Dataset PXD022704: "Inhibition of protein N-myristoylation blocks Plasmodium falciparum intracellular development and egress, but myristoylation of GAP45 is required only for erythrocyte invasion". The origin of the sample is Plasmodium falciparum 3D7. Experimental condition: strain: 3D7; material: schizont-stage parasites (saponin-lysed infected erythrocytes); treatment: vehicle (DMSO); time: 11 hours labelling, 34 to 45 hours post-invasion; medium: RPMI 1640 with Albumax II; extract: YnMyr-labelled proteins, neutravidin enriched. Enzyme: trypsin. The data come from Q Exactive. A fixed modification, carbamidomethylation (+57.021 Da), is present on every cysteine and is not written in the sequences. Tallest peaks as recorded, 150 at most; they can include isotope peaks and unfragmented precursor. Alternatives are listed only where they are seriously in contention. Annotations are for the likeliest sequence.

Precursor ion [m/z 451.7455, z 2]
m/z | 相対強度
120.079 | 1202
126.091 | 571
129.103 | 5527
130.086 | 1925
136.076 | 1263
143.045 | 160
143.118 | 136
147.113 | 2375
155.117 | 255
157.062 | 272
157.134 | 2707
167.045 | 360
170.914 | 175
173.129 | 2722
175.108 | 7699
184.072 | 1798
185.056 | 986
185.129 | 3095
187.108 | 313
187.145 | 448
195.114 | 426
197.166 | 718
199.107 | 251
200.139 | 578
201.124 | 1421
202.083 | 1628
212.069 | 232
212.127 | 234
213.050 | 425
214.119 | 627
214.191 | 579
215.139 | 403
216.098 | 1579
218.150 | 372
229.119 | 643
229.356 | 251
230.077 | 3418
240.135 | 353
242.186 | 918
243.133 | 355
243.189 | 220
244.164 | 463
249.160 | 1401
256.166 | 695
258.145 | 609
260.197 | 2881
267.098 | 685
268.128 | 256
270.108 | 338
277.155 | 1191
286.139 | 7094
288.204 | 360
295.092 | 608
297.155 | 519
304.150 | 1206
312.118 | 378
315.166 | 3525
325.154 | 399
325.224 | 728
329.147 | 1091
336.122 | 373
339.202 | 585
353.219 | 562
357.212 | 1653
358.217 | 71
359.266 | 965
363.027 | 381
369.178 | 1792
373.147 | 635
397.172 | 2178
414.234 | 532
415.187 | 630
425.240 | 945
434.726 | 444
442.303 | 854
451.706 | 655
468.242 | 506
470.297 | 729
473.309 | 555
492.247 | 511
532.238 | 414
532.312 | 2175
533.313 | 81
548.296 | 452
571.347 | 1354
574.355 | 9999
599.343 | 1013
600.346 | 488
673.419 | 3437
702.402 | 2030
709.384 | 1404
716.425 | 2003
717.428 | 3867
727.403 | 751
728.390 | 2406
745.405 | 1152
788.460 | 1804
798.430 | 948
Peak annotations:
147.113: y1
260.197: y2
359.266: y3
229.119: b2
286.139: b3
129.103: y1-H2O
130.086: y1-NH3
242.186: y2-H2O
470.297: y4-H2O
599.343: y5-H2O
268.128: b3-H2O
397.172: b4-H2O
201.124: a2
258.145: a3
243.189: y2-H2O M+1
600.346: y5-H2O M+1
Call: IDGEEVLK (fairly high, 95%)
PTMs: none
Molecular formula: C39H67N9O15
Calculated mass: 901.4757 Da
Cleavages seen: 5 of 7
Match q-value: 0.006
Protein match: Merozoite surface protein 6 (PF3D7_1035500, Q8IJ54)
Residues: 71-78
Taxon: Plasmodium falciparum
Order not fixed by the main ion series: I1-D2